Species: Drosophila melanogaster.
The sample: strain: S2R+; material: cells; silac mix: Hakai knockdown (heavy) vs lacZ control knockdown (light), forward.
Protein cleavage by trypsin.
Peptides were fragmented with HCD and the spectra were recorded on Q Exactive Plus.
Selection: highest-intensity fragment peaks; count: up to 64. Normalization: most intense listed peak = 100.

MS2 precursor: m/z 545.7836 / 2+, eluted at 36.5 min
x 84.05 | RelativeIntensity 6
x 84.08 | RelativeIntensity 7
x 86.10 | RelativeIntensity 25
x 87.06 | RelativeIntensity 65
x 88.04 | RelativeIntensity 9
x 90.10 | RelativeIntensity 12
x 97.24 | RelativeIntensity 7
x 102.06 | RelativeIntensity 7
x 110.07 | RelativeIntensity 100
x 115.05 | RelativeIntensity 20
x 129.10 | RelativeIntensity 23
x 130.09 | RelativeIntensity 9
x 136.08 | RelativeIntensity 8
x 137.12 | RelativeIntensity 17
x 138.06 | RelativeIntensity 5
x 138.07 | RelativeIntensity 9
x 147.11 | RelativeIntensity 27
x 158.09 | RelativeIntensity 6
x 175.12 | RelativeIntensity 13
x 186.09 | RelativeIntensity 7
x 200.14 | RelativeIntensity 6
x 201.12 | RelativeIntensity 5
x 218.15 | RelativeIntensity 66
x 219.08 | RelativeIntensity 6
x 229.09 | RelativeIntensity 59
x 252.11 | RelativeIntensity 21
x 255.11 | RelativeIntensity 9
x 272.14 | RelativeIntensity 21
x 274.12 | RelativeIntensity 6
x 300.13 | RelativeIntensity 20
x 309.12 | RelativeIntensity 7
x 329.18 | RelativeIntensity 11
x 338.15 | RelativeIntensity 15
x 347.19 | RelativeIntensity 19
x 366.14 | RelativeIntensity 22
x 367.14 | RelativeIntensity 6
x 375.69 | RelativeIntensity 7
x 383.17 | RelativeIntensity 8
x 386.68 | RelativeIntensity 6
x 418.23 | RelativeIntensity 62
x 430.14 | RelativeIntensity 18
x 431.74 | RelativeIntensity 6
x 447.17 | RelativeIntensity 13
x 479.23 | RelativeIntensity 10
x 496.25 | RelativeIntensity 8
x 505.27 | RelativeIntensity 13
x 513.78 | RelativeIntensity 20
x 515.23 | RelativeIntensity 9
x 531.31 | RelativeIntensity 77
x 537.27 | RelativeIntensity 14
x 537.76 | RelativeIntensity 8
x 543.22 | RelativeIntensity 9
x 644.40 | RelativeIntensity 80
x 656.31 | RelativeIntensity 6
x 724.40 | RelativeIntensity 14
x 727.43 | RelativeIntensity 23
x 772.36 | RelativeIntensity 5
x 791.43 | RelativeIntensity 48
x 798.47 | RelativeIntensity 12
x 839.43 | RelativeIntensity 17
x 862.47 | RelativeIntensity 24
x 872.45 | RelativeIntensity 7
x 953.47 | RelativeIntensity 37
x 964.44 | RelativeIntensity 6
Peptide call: GGNAM[+15.9949]IIAEAK
Assignment confidence: 0.99
Competing matches: nothing close
Mods: oxidation on M5
Chemical formula: C45H79N13O16S
Calculated monoisotopic mass: 1089.5488 Da
Share of listed intensity explained: 67%
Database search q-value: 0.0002
Measured neutral mass: 1089.553 Da
Peak assignments: E-H2O immonium 84.05; K-NH3 immonium 84.08; L/I immonium 86.10; a(2)+ 87.06; E immonium 102.06; b(2)+ 115.05; y(1)-H2O+ 129.10; y(1)-NH3+ 130.09; y(1)+ 147.11; internal NA-CO 158.09; internal NA 186.09; y(2)-H2O+ 200.14; y(2)-NH3+ 201.12; y(2)+ 218.15; internal AM[+15.9949] 219.08; b(3)+ 229.09; a(4)+ 272.14; b(4)+ 300.13; y(3)-H2O+ 329.18; y(3)+ 347.19; b(5)-CH4SO+ 383.17; y(4)+ 418.23; b(5)-NH3+ 430.14; y(8)++ 431.74; b(5)+ 447.17; b(6)-CH4SO+ 496.25; p-CH4SO++ 513.78; y(5)+ 531.31; p-NH3++ 537.27; b(6)-NH3+ 543.22; y(6)+ 644.40; b(7)-NH3+ 656.31; y(7)-CH4SO+ 727.43; y(7)+ 791.43; y(8)-CH4SO+ 798.47; y(8)+ 862.47
Probably co-isolated: HNDYSLSVR (2+, m/z 545.77): y(1)+ 175.12; b(2)+ 252.11; b(3)+ 367.14; y(6)+ 724.40; y(7)+ 839.43; y(8)+ 953.47